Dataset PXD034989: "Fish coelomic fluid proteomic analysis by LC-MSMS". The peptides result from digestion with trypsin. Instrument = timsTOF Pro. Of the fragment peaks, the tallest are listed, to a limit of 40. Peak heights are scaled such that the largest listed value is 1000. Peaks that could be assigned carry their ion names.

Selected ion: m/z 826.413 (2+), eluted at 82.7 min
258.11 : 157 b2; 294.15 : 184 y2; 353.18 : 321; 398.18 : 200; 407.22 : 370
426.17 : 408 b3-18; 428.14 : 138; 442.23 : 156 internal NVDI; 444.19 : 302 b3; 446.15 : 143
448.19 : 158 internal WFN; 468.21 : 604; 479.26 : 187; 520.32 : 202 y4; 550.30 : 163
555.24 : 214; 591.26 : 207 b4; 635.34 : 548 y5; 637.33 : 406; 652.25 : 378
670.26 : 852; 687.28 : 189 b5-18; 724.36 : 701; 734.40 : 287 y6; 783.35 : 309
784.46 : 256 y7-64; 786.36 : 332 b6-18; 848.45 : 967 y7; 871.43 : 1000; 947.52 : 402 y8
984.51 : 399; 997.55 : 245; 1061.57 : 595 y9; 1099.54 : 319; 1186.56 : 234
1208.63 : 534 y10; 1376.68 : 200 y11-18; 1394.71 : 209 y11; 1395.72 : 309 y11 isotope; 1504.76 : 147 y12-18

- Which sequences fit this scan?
  1. EQWFNVNVDILM[Oxidation]K, 99%